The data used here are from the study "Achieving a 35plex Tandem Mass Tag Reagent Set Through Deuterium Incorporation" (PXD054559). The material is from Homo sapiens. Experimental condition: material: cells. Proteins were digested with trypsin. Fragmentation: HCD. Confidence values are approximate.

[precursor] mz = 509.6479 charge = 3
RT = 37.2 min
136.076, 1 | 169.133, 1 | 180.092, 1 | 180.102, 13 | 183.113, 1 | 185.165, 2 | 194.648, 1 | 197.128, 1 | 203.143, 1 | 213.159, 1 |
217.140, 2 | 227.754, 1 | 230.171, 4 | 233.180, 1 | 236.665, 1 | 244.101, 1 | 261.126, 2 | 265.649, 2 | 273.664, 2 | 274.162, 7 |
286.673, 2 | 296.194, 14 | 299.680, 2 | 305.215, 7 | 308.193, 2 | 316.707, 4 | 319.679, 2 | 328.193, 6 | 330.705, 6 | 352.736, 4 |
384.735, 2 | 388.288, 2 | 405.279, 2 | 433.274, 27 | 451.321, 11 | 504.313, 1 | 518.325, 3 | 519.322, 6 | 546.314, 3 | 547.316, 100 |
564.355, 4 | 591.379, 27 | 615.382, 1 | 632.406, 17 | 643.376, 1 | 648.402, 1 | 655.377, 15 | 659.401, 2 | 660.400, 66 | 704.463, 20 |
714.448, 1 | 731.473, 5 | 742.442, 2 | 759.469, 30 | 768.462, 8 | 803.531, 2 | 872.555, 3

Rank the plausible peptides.
* (+304.21)-QNLVIM(+15.99)GK(+304.21), 0.99

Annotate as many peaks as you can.
mz,ion
451.321,y1 +K(+304.21)
655.377,y3 +M(+15.99)G
328.193,y3^2
768.462,y4 +I
384.735,y4^2
433.274,b1 +(+304.21)-Q
547.316,b2 +N
660.400,b3 +L
759.469,b4 +V
872.555,b5 +I
591.379,y3-64
296.194,y3-64^2
319.679,y3-17^2
704.463,y4-64
352.736,y4-64^2
803.531,y5-64
643.376,b3-17
742.442,b4-17
405.279,a1
519.322,a2
632.406,a3
731.473,a4
185.165,internal LV-28
213.159,internal LV
261.126,internal IM(+15.99)
305.215,cleaved tag

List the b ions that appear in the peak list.
b1, b2, b3, b4 and b5.

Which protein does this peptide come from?
Dihydrofolate reductase (DHFR, P00374), residues 48 to 55.